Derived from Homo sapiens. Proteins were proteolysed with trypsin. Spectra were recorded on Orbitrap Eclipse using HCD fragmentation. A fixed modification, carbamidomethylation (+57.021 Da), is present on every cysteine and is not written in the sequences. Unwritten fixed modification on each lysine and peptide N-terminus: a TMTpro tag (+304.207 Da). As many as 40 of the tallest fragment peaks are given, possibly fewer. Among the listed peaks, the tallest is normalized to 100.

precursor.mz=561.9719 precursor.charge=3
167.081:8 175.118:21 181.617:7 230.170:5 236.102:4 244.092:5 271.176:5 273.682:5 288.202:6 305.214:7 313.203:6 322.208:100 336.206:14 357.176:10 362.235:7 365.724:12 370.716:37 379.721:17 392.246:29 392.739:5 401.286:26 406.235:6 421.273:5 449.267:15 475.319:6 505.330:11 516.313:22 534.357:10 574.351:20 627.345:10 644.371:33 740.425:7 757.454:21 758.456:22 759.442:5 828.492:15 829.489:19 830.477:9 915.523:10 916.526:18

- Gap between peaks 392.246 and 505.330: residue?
  Observed 113.084, residue mass 113.084, matched to leucine or isoleucine (L/I).

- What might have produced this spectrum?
  1) SIS[Phospho]PSALQDLLR | 98%

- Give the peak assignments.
  * 175.118 = y1+
* 244.092 = int(QD)
* 271.176 = y2-NH3+
* 288.202 = y2+
* 305.214 = cleaved tag
* 357.176 = int(LQD)
* 370.716 = y6-NH3++
* 392.246 = b1+
* 401.286 = y3+
* 406.235 = y7-NH3++
* 505.330 = b2+
* 516.313 = y4+
* 574.351 = b3-H3PO4+
* 627.345 = y5-NH3+
* 644.371 = y5+
* 740.425 = y6-NH3+
* 757.454 = y6+
* 828.492 = y7+
* 915.523 = y8+

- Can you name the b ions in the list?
  b1 and b2.

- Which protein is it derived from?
  CREB-binding protein (CREBBP, Q92793), residues 2061 to 2072.

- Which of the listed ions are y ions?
  y1, y2, y3, y4, y5, y6, y7 and y8.